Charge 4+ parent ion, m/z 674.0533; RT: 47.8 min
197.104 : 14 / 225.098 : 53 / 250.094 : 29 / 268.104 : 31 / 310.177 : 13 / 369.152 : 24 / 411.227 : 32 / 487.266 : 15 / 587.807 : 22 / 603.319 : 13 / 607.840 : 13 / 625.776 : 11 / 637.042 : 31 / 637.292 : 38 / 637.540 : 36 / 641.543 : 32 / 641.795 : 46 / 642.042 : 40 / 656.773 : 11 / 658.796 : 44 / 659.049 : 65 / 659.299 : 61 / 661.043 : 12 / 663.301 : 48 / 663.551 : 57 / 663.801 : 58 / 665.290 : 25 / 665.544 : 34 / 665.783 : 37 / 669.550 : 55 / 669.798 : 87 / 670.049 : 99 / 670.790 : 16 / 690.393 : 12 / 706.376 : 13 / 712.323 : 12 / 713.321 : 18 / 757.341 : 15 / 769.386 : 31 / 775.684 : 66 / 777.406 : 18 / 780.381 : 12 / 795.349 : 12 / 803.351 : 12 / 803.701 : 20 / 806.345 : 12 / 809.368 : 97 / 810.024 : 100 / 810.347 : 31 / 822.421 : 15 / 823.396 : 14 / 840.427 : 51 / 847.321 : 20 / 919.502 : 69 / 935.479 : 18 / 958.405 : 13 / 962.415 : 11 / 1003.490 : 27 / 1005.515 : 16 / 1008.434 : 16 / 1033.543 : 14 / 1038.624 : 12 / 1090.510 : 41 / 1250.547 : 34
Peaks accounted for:
y2 +YK	310.177
y3 +T	411.227
y6 +SRD	769.386
y7 +A	840.427
y8 +Y	1003.490
y9 +S	1090.510
y10 +C(cam)	1250.547
y10^2	625.776
y19^3	775.684
y20^3 +T	809.368
y21^4 +H	641.543
b2 +(carb)-SH	268.104
b3 +T	369.152
b11^2	665.783
b20^3	795.349
y7-H2O	822.421
y7-NH3	823.396
b2-H2O	250.094
b11-H2O^2	656.773
b12-H2O^2	713.321
parent-H2O^4	669.550
parent-NH3^4	669.798
y21^4+i	641.795
y21^4+2i	642.042
parent-NH3^4+i	670.049
Best candidate: (carb)-SHTGERPFQC(cam)SLC(cam)SYASRDTYK [90%]
PTMs: carbamylation on the N-terminus, carbamidomethylation on C10 and carbamidomethylation on C13
Chemical formula: C112H169N35O39S2
Monoisotopic mass: 2692.1758 Da
Precursor error: +3.1 ppm
Bond coverage: 11 of 21
Source protein: Transcriptional repressor CTCF (CTCF, P49711)
Residues: 372-393
Protein's organism: Homo sapiens
Precursor neutral mass: 2692.184 Da
Order not shown by the fragments: G4-S11, S17-D19, Y21-K22

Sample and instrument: The sample originates from Homo sapiens. The sample: strain: U2OS; treatment: untreated; time: 0 h; extract: His10-SUMO-2 conjugate purification (denaturing). Proteolysis: trypsin. Ions fragmented via HCD.